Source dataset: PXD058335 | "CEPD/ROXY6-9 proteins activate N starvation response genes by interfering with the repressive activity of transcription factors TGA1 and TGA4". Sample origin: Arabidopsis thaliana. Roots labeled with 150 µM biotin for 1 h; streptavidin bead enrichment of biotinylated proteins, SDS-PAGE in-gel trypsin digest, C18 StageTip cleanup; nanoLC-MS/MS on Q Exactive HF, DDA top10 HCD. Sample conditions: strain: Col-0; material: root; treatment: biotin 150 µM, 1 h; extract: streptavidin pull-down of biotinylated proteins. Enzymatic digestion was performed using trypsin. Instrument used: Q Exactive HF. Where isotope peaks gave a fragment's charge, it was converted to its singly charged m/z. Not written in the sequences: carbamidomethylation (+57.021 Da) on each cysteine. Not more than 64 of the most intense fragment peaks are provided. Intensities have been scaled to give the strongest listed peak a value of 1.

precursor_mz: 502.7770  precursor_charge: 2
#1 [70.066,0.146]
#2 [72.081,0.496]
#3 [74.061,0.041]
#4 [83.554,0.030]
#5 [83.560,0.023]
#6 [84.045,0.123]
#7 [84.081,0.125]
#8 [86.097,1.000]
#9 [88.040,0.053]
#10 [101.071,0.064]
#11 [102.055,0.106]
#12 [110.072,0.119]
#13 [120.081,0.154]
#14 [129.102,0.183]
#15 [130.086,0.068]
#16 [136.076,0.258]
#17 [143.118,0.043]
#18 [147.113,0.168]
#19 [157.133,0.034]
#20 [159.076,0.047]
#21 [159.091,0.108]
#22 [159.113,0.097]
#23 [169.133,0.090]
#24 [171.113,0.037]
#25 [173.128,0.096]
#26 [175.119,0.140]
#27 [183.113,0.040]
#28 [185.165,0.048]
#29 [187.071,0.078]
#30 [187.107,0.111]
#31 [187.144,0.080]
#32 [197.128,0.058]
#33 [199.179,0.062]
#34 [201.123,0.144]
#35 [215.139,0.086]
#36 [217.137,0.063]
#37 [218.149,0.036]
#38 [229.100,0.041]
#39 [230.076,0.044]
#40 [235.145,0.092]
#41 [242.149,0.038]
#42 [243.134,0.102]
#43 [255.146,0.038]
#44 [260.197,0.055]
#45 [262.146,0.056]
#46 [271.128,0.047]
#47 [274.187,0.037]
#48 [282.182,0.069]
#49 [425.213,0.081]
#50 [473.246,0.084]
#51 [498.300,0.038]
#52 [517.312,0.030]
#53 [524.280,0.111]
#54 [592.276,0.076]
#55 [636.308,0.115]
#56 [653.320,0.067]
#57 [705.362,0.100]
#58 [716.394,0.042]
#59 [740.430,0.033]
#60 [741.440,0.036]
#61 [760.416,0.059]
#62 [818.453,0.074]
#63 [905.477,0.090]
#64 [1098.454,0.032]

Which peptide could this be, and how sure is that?
VSLLQMDAK (99%)

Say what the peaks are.
72.081 [imm(V)], 84.045 [imm(Q-17)], 84.081 [imm(K-17)], 86.097 [imm(L/I)], 88.040 [imm(D)], 101.071 [imm(Q)], 129.102 [y1-18], 130.086 [y1-17], 147.113 [y1], 159.113 [a2], 187.107 [b2], 201.123 [y2-17], 218.149 [y2], 282.182 [b3-18], 592.276 [y5], 705.362 [y6], 818.453 [y7], 905.477 [y8]

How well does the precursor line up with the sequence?
The calculated m/z is 502.7759, so the error is +2.2 ppm.

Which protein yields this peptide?
Exosome complex component RRP41 homolog (RRP41, Q9SP08), residues 192 to 200.